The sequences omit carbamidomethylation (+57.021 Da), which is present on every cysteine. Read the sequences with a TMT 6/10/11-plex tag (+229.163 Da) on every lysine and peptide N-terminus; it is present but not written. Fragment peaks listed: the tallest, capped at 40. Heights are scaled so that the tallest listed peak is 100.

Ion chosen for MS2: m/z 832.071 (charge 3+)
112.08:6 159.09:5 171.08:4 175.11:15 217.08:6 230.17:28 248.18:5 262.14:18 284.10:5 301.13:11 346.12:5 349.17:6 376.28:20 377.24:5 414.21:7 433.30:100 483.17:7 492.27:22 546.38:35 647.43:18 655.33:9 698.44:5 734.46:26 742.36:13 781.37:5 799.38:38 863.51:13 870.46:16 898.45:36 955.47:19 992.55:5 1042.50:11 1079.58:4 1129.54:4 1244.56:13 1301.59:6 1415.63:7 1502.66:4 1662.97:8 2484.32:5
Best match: FDYSGVGSSDGNSEESTLGK - near certain
Modified residues: only the fixed ones
Molecular formula: C100[13C]8H166N24[15N]2O41
Explained intensity: 81%
Bonds covered: 19 of 19
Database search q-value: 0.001
Protein: Palmitoyl-protein thioesterase ABHD10, mitochondrial (ABHD10, Q9NUJ1)
Organism: Homo sapiens
Observed mass: 2493.191 Da
Interpreted peaks:
217.08,SE internal
230.17,whole tag
376.28,y1
377.24,b1
433.30,y2
492.27,b2
546.38,y3
647.43,y4
655.33,b3
734.46,y5
742.36,b4
781.37,b5-H2O
799.38,b5
863.51,y6
870.46,a6
898.45,b6
955.47,b7
992.55,y7
1042.50,b8
1079.58,y8
1129.54,b9
1244.56,b10
1301.59,b11
1415.63,b12
1502.66,b13

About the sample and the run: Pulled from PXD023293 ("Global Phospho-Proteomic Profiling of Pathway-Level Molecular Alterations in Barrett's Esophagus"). Sample: Homo sapiens. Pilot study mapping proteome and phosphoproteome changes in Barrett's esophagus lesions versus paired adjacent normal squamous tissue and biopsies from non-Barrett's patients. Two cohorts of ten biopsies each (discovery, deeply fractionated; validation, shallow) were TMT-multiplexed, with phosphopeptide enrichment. Experimental condition: material: esophageal biopsy; multiplexed: Barrett's esophagus, paired adjacent normal and non-Barrett's control biopsies. The proteins underwent trypsin digestion. MS used: Q Exactive HF-X. These are deconvoluted peaks, so an ion of higher charge, the precursor included, can appear at its 1+ m/z.